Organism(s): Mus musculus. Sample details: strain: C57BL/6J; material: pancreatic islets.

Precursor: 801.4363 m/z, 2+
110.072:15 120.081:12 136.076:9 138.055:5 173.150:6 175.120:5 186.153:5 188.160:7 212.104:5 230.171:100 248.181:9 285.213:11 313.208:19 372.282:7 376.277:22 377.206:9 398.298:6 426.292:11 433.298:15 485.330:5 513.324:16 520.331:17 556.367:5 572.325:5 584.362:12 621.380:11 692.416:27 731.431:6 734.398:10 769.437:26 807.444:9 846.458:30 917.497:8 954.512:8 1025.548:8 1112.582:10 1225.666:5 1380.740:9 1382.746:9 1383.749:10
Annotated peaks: 230.171 intact tag; 846.458 b6-CH4SO; 692.416 y5; 769.437 p-CH4SO 2+; 376.277 y1; 520.331 y3; 513.324 b3-CH4SO; 433.298 y2; 584.362 b4-CH4SO; 120.081 F immonium; 426.292 b2-CH4SO; 621.380 y4; 1112.582 y9; 807.444 y6; 377.206 b1; 954.512 y7; 917.497 b7-CH4SO; 1025.548 y8; 731.431 b5-CH4SO; 1225.666 y10
Peptide matches:
  (+229.16)-M(+15.99)LSAFN(+0.98)ATSGK(+229.16) (0.99)
Modified residues: a TMT 6/10/11-plex tag on the N-terminus, oxidation on M1, deamidation on N6 and a TMT 6/10/11-plex tag on K11
Calculated mass: 1600.8536 Da
Matched intensity: 69%
Bond coverage: 10 of 10
From protein: Protein FAM234B (Fam234b, Q8BYI8)
Position in protein: 234-244
Organism: Mus musculus
Measured neutral mass: 1600.858 Da
Stretches of unproven order: none